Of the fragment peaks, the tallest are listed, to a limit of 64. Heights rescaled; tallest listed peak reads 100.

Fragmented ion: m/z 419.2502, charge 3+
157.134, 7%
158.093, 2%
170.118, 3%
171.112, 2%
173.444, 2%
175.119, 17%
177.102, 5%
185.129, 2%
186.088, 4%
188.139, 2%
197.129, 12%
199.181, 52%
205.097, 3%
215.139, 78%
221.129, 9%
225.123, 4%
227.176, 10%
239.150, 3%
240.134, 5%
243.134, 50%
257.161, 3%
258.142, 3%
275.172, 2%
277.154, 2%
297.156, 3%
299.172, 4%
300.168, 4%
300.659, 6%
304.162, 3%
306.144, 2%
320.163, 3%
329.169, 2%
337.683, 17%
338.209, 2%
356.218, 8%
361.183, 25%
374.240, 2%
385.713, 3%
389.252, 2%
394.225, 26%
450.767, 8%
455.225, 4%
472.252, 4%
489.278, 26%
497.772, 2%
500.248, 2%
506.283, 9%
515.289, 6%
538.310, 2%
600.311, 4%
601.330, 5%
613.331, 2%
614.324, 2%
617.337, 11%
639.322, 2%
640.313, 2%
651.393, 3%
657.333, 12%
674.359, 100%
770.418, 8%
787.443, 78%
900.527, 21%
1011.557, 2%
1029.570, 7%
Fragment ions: 175.119 [y1]; 304.162 [y2]; 361.183 [y3]; 489.278 [y4]; 617.337 [y5]; 674.359 [y6]; 337.683 [y6²⁺]; 787.443 [y7]; 394.225 [y7²⁺]; 900.527 [y8]; 450.767 [y8²⁺]; 1029.570 [y9]; 515.289 [y9²⁺]; 227.176 [b2]; 356.218 [b3]; 158.093 [y1-NH3]; 472.252 [y4-NH3]; 600.311 [y5-NH3]; 300.168 [y5-H2O²⁺]; 300.659 [y5-NH3²⁺]; 657.333 [y6-NH3]; 329.169 [y6-NH3²⁺]; 770.418 [y7-NH3]; 385.713 [y7-NH3²⁺]; 1011.557 [y9-H2O]; 506.283 [y9-H2O²⁺]; 338.209 [b3-H2O]; 199.181 [a2]; 171.112 [internal LG]; 186.088 [internal GQ]; 215.139 [internal IE-CO]; 225.123 [internal IE-H2O]; 243.134 [internal IE]; 257.161 [internal QK]; 299.172 [internal LGQ]
Best match: IIEILGQKGER [firm]
Calculated mass: 1254.7296 Da | Precursor mass error: -0.6 ppm | Intensity explained: 86% | Bonds covered: 9 of 10 | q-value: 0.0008 | Order not fixed by the main ion series: none

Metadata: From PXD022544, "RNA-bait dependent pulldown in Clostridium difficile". Taxonomy: Clostridioides difficile 630. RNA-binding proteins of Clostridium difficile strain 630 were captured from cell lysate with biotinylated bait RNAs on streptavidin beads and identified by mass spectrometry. Sample conditions: strain: 630; material: cell lysate; extract: RNA-bait pull-down eluate (streptavidin beads). Proteolysis was carried out with trypsin. The peptide ions were fragmented by HCD; the mass spectrometer was Orbitrap Fusion.